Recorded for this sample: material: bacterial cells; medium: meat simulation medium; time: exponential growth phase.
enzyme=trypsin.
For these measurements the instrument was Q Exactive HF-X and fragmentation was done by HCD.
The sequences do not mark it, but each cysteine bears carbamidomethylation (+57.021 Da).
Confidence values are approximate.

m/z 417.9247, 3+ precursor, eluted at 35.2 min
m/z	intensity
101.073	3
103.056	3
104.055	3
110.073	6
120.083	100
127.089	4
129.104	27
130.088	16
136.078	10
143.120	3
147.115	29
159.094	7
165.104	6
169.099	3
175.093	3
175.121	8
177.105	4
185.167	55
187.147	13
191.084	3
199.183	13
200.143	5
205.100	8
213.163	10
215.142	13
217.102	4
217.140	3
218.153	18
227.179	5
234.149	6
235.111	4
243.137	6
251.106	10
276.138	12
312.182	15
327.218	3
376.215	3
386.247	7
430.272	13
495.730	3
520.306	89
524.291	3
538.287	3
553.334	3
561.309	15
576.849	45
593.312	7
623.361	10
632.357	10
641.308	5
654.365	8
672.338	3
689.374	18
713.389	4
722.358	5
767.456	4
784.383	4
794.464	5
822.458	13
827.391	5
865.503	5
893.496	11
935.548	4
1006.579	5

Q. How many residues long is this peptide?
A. Its length is 12 residues.

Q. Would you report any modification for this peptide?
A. No, there is none to report.

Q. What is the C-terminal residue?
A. That is lysine (K).

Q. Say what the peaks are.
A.
* 520.31 = y10^2
* 185.17 = a2
* 576.85 = y11^2
* 147.12 = y1
* 129.10 = y1-18
* 218.15 = y2
* 130.09 = y1-17
* 213.16 = b2
* 386.25 = y4
* 200.14 = y2-18
* 713.39 = y7
* 327.22 = int. GIR
* 553.33 = b11^2

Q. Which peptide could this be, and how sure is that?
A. VLGIRPETPAAK (99%)
Likely also present: FGAMPVSK, charge 2, m/z 418.73; its peaks: b2 205.10, y2 234.15, b3 276.14, y4 430.27, y6 632.36, y7 689.37